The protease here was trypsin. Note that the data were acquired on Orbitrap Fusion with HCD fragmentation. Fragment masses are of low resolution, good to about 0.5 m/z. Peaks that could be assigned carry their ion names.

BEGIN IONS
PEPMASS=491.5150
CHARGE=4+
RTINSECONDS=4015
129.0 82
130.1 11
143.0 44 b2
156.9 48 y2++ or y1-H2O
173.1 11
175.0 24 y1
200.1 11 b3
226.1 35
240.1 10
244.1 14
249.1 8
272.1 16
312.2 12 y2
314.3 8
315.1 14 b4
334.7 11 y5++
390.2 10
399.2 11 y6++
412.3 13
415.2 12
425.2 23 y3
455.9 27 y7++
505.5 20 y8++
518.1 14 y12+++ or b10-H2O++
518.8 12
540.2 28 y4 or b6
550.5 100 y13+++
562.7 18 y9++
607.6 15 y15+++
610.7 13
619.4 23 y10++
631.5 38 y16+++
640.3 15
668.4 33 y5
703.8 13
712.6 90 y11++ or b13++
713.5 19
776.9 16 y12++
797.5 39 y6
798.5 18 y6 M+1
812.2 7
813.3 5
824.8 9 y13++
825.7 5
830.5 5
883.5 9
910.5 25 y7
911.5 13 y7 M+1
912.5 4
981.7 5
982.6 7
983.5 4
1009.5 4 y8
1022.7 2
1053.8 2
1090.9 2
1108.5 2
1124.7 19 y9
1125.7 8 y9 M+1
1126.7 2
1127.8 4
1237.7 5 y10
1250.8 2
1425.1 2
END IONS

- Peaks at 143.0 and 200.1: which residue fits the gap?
  The gap is 57.1, which matches glycine (G), residue mass 57.0.

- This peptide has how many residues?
  Residue count: 17.

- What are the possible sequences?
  {"AAGDPKWLDVIEKDLHR": "99%"}

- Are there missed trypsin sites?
  The enzyme failed to cut after K6 and K13, giving a count of 2.